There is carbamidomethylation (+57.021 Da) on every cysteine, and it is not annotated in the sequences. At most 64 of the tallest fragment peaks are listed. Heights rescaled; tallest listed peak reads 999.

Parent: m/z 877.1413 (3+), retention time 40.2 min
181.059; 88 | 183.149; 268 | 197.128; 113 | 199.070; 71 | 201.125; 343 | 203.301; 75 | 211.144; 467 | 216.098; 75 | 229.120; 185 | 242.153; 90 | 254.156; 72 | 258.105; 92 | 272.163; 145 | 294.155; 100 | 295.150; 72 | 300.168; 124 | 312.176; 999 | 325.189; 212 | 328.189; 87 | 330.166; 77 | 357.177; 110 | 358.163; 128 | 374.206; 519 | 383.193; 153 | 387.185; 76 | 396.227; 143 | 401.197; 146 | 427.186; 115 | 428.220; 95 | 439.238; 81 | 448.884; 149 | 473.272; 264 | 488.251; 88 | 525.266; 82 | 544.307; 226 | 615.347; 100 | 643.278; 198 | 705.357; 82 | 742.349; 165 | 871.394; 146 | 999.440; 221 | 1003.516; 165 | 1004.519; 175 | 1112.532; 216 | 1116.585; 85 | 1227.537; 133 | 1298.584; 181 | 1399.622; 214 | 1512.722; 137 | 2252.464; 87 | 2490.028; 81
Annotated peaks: y6 = 705.357; y10 = 1003.516; y11 = 1116.585; b2 = 211.144; b3 = 374.206; b4 = 473.272; b5 = 544.307; b6 = 615.347; y4-H2O = 488.251; a2 = 183.149; internal QEV = 357.177; y10 iso1 = 1004.519
Proposed peptide: (+26)-LAYVAAGDLAPINAFIGGLAAQEVMK, 0.40
Observed mass: 2628.402 Da

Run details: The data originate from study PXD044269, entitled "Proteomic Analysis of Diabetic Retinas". The analysed material came from Mus musculus. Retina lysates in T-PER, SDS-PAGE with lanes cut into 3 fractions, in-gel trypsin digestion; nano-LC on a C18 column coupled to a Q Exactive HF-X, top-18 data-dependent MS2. Experimental condition: strain: C57BL/6J; material: retina; extract: global proteome (no glycan enrichment). enzyme=trypsin. Ion dissociation was performed by HCD.